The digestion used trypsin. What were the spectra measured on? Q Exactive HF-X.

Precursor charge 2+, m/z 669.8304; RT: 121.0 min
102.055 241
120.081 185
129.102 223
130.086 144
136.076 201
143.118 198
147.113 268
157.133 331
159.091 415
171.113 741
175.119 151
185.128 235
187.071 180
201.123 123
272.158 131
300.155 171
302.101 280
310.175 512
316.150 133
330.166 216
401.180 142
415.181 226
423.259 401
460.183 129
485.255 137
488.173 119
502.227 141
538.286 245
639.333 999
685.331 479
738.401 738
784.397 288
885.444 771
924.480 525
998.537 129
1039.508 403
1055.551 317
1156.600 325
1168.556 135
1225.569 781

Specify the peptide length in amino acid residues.
Number of residues: 11.

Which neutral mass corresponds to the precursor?
1337.646 Da, where the mass equals 2 times (m/z − 1.00728).

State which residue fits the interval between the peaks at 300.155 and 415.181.
Subtraction gives 115.026, which matches the residue mass of aspartate (D) (115.027).

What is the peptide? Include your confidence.
IGEDWVTDLYK (prob. 0.99)

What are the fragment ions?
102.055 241 imm(E)
120.081 185 n/a
129.102 223 y1-H2O
130.086 144 y1-NH3
136.076 201 imm(Y)
143.118 198 a2
147.113 268 y1
157.133 331 n/a
159.091 415 imm(W)
171.113 741 b2
175.119 151 n/a
185.128 235 n/a
187.071 180 int. GE
201.123 123 int. VT
272.158 131 a3
300.155 171 b3
302.101 280 n/a
310.175 512 y2
316.150 133 int. VTD
330.166 216 int. TDL
401.180 142 int. DWV
415.181 226 b4
423.259 401 y3
460.183 129 n/a
485.255 137 n/a
488.173 119 int. GEDW
502.227 141 int. DWVT
538.286 245 y4
639.333 999 y5
685.331 479 n/a
738.401 738 y6
784.397 288 n/a
885.444 771 n/a
924.480 525 y7
998.537 129 n/a
1039.508 403 y8
1055.551 317 n/a
1156.600 325 n/a
1168.556 135 y9
1225.569 781 y10